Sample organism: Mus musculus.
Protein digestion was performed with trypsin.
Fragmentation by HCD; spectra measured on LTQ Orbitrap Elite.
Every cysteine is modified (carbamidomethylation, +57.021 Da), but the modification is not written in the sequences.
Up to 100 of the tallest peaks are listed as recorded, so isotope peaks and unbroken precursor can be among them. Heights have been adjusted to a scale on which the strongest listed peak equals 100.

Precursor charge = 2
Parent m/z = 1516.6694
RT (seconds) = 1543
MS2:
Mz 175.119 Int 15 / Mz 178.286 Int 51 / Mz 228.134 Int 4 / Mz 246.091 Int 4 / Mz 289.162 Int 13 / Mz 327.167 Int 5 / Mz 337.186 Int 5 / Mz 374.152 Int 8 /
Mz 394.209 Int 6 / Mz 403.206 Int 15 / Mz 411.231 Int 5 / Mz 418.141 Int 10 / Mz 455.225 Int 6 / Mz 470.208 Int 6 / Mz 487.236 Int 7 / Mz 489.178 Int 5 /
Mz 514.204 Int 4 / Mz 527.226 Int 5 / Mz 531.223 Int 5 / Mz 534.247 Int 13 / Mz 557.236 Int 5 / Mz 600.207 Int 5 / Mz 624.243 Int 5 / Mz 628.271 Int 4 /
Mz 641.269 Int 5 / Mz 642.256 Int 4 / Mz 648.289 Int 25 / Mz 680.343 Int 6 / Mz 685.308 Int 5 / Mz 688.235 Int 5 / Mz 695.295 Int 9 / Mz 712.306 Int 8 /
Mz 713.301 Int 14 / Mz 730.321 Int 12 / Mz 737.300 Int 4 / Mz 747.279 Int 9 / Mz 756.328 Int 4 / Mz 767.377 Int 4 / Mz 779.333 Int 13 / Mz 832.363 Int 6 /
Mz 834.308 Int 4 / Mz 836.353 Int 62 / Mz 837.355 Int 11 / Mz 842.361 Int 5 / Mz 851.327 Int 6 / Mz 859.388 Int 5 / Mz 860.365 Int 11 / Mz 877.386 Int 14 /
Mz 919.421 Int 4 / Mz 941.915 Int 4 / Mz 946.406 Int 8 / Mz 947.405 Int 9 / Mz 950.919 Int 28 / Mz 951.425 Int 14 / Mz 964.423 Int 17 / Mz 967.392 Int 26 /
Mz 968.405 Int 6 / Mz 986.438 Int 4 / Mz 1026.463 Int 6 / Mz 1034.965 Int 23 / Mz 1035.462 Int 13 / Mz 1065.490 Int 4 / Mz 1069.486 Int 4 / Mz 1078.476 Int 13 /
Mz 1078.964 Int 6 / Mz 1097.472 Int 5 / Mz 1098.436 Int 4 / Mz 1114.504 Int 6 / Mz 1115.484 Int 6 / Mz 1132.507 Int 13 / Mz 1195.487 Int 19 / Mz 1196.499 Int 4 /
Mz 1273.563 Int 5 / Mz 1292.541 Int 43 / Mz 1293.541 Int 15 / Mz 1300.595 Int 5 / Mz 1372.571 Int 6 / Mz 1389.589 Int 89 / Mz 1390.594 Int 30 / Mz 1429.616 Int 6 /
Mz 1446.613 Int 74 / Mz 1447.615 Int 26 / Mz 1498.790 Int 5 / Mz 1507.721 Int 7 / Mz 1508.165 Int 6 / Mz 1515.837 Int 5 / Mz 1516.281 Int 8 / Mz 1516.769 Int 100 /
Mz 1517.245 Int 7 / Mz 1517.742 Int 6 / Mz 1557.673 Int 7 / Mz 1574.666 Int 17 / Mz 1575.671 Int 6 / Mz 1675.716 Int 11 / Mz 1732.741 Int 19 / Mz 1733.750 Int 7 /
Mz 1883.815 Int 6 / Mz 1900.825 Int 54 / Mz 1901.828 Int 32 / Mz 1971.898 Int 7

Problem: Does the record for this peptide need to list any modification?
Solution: No, there is none to report.

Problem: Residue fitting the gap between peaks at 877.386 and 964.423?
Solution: The gap comes to 87.037. The residue that fits is serine (S), residue mass 87.032.

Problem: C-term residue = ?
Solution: R (arginine).

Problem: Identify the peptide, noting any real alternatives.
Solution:
  GAINMGDAFSPAPAGTQGPPPMMGMNMNNR	very high, 99%

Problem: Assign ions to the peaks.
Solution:
| m/z | ion |
|---|---|
| 175.119 | y1 |
| 228.134 | internal IN |
| 246.091 | internal NM |
| 289.162 | y2 |
| 327.167 | internal PAGT |
| 337.186 | internal PAPA |
| 394.209 | internal PAPAG |
| 403.206 | y3 |
| 418.141 | internal NMGD |
| 455.225 | internal PAGTQ |
| 470.208 | b5-NH3 |
| 487.236 | b5 |
| 527.226 | b6-NH3 |
| 534.247 | y4 |
| 641.269 | b7-H2O |
| 642.256 | b7-NH3 |
| 648.289 | y5 |
| 712.306 | b8-H2O |
| 713.301 | b8-NH3 |
| 730.321 | b8 |
| 779.333 | y6 |
| 836.353 | y7 |
| 837.355 | y7 isotope |
| 859.388 | b9-H2O |
| 860.365 | b9-NH3 |
| 877.386 | b9 |
| 941.915 | y18-H2O++ |
| 946.406 | b10-H2O |
| 947.405 | b10-NH3 |
| 950.919 | y18++ |
| 951.425 | y18++ isotope |
| 964.423 | b10 |
| 967.392 | y8 |
| 986.438 | y19++ |
| 1026.463 | y20-NH3++ |
| 1034.965 | y20++ |
| 1035.462 | y20++ isotope |
| 1069.486 | y21-H2O++ |
| 1078.476 | y21++ |
| 1098.436 | y9 |
| 1114.504 | b12-H2O |
| 1115.484 | b12-NH3 |
| 1132.507 | b12 |
| 1195.487 | y10 |
| 1196.499 | y10 isotope |
| 1273.563 | y25++ |
| 1292.541 | y11 |
| 1293.541 | y11 isotope |
| 1300.595 | b14 |
| 1372.571 | y12-NH3 |
| 1389.589 | y12 |
| 1390.594 | y12 isotope |
| 1446.613 | y13 |
| 1447.615 | y13 isotope |
| 1508.165 | p-NH3++ |
| 1574.666 | y14 |
| 1575.671 | y14 isotope |
| 1675.716 | y15 |
| 1732.741 | y16 |
| 1733.750 | y16 isotope |
| 1883.815 | y18-NH3 |
| 1900.825 | y18 |
| 1901.828 | y18 isotope |
| 1971.898 | y19 |

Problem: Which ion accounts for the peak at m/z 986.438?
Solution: The ion at m/z 986.438 is y19++, corresponding to the last 19 residues (APAGTQGPPPMMGMNMNNR), charge 2+.